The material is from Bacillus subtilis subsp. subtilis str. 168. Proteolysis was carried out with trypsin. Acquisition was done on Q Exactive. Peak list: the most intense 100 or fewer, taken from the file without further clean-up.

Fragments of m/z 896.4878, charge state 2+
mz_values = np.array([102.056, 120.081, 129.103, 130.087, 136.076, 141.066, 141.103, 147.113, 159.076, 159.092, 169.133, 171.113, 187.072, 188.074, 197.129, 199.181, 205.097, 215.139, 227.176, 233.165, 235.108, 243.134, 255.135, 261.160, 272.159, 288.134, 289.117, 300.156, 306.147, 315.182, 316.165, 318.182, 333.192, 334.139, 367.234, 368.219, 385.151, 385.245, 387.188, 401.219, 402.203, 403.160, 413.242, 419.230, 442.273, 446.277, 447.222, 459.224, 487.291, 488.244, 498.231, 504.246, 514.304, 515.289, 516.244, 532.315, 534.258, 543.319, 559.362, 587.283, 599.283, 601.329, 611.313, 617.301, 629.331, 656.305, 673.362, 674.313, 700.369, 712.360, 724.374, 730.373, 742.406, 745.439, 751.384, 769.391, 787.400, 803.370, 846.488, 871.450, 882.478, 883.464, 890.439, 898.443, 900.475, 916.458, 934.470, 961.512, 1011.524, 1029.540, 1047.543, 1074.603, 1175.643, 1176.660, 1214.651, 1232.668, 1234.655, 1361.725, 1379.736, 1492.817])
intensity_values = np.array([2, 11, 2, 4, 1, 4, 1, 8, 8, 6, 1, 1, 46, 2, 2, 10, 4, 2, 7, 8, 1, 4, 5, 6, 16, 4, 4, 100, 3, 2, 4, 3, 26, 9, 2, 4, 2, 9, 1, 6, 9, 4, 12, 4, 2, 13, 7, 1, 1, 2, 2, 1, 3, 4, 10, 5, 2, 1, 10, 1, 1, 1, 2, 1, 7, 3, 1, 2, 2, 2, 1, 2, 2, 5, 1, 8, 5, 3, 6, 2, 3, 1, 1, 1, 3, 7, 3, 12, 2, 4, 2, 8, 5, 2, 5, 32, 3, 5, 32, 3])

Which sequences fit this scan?
GELLFGTIDTWLIWK
Confidence in the match: confident

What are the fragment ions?
102.056 [imm E]; 120.081 [imm F]; 129.103 [y1-H2O]; 130.087 [y1-NH3]; 147.113 [y1]; 159.076 [a2]; 159.092 [imm W]; 187.072 [b2]; 188.074 [b2+i]; 197.129 [int TI-H2O]; 199.181 [int LL-CO]; 205.097 [int FG]; 215.139 [int TI]; 227.176 [int LL]; 233.165 [int LF-CO]; 243.134 [int EL]; 261.160 [int LF]; 272.159 [a3]; 288.134 [int TW]; 300.156 [b3]; 306.147 [int FGT]; 315.182 [y2-H2O]; 316.165 [y2-NH3]; 318.182 [int LFG]; 333.192 [y2]; 385.151 [int DTW-H2O]; 385.245 [a4]; 387.188 [int GTID]; 401.219 [int TWL]; 403.160 [int DTW]; 413.242 [b4]; 419.230 [int LFGT]; 446.277 [y3]; 514.304 [int TWLI]; 516.244 [int IDTW]; 559.362 [y4]; 700.369 [b7-H2O]; 745.439 [y5]; 846.488 [y6]; 961.512 [y7]; 1047.543 [b10]; 1074.603 [y8]; 1175.643 [y9]; 1214.651 [y10-H2O]; 1232.668 [y10]; 1361.725 [y11-H2O]; 1379.736 [y11]; 1492.817 [y12]